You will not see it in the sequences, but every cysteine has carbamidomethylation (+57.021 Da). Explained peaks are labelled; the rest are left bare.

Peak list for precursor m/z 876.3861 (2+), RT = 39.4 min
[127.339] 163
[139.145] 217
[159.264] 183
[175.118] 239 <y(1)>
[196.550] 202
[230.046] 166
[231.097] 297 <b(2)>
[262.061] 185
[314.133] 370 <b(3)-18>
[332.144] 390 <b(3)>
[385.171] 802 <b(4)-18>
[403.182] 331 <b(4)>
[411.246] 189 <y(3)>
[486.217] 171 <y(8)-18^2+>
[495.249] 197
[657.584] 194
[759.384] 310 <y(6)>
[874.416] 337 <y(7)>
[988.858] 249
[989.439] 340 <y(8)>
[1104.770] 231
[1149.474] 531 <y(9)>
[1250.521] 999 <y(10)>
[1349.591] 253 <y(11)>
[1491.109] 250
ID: TETAVTCDDSFNVHR
Assignment confidence: near certain, 99%
Other candidates: nothing close
Chemical formula: C71H110N22O28S; Calculated monoisotopic mass: 1750.7581 Da; Bond coverage: 10 of 14; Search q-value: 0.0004; Protein: SUEL-type lectin domain-containing protein (LOC115584335, A0A671TZP2); Position in protein: 26-40; Cleavage: one end was not made by the enzyme; Order not fixed by the main ion series: T1-E2, S10-N12, V13-H14

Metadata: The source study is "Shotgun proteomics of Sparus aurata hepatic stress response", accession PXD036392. The sample was taken from Sparus aurata. Sample conditions: material: liver; trial: net handling; time: 45 days. Protease used: trypsin. Tandem mass spectra were obtained on Q Exactive.